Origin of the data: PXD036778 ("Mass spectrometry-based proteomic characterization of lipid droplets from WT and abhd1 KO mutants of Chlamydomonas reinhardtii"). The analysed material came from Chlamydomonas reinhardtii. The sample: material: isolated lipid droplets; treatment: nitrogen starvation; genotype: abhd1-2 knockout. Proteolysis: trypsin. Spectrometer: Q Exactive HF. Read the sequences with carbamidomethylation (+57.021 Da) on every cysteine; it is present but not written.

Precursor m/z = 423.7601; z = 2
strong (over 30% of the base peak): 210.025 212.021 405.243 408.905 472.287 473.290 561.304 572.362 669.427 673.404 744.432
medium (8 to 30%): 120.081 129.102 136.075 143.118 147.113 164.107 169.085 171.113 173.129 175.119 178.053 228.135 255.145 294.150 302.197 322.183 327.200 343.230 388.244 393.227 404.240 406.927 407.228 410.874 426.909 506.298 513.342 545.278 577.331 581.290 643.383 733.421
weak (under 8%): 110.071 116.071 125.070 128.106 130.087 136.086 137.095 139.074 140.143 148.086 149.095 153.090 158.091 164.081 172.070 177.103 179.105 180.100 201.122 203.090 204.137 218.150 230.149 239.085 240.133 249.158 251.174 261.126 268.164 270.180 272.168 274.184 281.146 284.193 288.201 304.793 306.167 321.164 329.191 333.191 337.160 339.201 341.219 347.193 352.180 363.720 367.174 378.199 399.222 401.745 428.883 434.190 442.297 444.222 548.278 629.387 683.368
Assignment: IGVAVLM[Oxidation]K
Certainty: 0.90
Mods: oxidation on M7 | Calculated mass: 845.5045 Da | Precursor mass error: +1.4 ppm | Matched intensity: 18% | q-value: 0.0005 | From protein: EF-hand domain-containing protein (CHLRE_02g108900v5, A8I3M2)
Fragment matches: y1-H2O at 129.102, y1-NH3 at 130.087, a2 at 143.118, y1 at 147.113, b2 at 171.113, y2-CH4SO at 230.149, b3 at 270.180, y2 at 294.150, b4 at 341.219, y3-CH4SO at 343.230, y3 at 407.228, y4-CH4SO at 442.297, y4 at 506.298, y5 at 577.331, y7-CH4SO at 669.427, y7 at 733.421